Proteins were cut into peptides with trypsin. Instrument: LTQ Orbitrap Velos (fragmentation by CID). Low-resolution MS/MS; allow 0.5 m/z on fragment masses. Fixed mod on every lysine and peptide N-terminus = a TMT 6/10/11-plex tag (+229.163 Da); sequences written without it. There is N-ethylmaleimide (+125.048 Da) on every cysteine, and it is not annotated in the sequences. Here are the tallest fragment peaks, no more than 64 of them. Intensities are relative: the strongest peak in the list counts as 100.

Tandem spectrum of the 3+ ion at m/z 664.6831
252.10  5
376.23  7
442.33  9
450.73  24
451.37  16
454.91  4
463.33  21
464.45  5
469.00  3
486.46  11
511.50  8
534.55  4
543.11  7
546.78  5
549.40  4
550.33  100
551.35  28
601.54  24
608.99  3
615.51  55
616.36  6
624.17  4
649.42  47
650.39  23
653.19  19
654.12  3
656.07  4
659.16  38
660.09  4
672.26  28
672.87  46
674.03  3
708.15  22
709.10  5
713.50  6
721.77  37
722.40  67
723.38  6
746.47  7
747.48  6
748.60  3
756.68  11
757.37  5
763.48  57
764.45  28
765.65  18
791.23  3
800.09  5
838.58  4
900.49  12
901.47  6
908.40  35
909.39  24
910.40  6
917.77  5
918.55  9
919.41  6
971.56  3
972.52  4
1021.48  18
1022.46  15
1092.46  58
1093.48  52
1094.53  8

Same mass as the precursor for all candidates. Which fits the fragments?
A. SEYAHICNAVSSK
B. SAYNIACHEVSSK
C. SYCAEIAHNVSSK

C; SYCAEIAHNVSSK. Matching the b and y ions to the spectrum gives 9 for A, 9 for B and 20 for C.

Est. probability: 99%
Fragment matches: 376.23 = y1, 450.73 = y6(2+), 463.33 = y2, 464.45 = y2 M+1, 486.46 = y7(2+), 511.50 = b6(2+), 546.78 = b7(2+), 550.33 = y3, 551.35 = y3 M+1, 615.51 = b8(2+), 649.42 = y4, 650.39 = y4 M+1, 672.26 = b9(2+), 721.77 = b10(2+), 746.47 = y5-17, 763.48 = y5, 764.45 = y5 M+1, 838.58 = y12(2+), 900.49 = y6, 901.47 = y6 M+1, 908.40 = b5, 909.39 = b5 M+1, 971.56 = y7, 1021.48 = b6, 1092.46 = b7